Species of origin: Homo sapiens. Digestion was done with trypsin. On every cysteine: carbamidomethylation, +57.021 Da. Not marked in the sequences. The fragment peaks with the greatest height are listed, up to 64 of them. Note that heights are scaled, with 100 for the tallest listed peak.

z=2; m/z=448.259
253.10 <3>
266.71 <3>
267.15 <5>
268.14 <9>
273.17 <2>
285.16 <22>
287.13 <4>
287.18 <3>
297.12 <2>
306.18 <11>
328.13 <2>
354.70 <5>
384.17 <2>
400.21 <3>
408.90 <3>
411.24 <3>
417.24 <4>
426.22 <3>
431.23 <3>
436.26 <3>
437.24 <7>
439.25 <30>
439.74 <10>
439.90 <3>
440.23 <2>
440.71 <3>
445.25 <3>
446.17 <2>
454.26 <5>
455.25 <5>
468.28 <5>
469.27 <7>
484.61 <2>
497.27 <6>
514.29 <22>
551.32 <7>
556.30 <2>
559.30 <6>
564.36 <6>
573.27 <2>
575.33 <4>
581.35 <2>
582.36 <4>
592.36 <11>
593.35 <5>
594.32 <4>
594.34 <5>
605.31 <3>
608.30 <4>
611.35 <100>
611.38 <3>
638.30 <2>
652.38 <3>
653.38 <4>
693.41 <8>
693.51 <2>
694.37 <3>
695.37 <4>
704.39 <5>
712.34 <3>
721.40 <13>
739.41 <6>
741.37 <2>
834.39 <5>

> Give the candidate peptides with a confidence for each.
QRPPLER 0.99

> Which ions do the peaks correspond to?
267.15 b(2)-H2O+, 268.14 b(2)-NH3+, 285.16 b(2)+, 287.13 y(2)-NH3+, 306.18 y(5)++, 400.21 y(3)-NH3+, 417.24 y(3)+, 437.24 int(PPLE), 439.25 precursor-H2O++, 439.74 precursor-NH3++, 497.27 y(4)-NH3+, 514.29 y(4)+, 575.33 b(5)-NH3+, 592.36 b(5)+, 593.35 y(5)-H2O+, 594.32 y(5)-NH3+, 611.35 y(5)+, 721.40 b(6)+